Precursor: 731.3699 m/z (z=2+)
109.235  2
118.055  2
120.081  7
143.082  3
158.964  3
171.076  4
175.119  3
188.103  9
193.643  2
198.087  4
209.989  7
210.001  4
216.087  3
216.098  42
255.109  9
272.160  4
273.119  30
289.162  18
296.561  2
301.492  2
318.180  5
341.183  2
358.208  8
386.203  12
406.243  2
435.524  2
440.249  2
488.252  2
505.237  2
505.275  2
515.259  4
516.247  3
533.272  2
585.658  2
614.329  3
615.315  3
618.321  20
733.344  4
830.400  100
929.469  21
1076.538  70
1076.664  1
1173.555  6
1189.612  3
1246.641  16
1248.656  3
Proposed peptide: NTGIFVPDITDNR
Match confidence: confident, 99%
Lower-ranked matches: none
Mods: none
Formula: C63H100N18O22
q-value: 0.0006
Protein's organism: Nitrososphaera viennensis
Neutral mass: 1460.725 Da
Termini: one end was not made by the enzyme
Order not fixed by the main ion series: N1-T2, T10-D11
Annotated peaks:
imm. F: 120.08
y1: 175.12
a2: 188.10
b2-18: 198.09
b2: 216.10
b3-18: 255.11
TGI internal: 272.16
b3: 273.12
y2: 289.16
GIF internal: 318.18
a4: 358.21
b4: 386.20
y4: 505.24
a5: 505.28
b5-18: 515.26
b5-17: 516.25
b5: 533.27
b6-18: 614.33
b6-17: 615.32
y5: 618.32
y6: 733.34
y7: 830.40
y8: 929.47
y9: 1076.54
y10: 1189.61
y11: 1246.64

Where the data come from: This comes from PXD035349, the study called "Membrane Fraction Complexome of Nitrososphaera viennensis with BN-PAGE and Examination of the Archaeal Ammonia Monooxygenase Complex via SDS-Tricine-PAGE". Taxon: Nitrososphaera viennensis EN76. Sample conditions: strain: EN76; material: membrane fraction; medium: freshwater medium with ammonium chloride and pyruvate; setting: continuous bioreactor culture; extract: n-dodecyl-beta-D-maltoside solubilised membrane proteins, gel bands. The peptides result from digestion with trypsin. Measurements were performed with Q Exactive HF as the instrument. The software merged each recognised isotope cluster into one peak at charge 1.